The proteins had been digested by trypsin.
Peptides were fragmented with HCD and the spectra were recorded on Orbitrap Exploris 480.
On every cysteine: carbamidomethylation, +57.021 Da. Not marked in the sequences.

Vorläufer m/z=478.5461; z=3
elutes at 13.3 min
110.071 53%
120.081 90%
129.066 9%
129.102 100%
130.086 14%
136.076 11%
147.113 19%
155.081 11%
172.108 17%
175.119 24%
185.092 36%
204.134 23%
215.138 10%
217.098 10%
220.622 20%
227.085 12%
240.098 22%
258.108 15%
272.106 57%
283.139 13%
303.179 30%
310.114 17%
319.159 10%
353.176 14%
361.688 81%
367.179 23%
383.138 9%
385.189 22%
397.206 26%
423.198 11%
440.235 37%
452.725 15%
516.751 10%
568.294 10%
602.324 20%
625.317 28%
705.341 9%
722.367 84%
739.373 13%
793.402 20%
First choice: FNGECSHAEINR (prob. 0.90)
Mods: only the fixed ones
Monoisotopic mass: 1432.6154 Da
Mass error: +0.8 ppm
Explained intensity: 35%
Bond coverage: 3 of 11
Neutral mass: 1432.616 Da
Stretches of unproven order: F1-S6, A8-N11
Peaks accounted for:
immonium H: 110.071
immonium F: 120.081
y1+: 175.119
y6-NH3++: 361.688
y5+: 602.324
y6-NH3+: 722.367
y6+: 739.373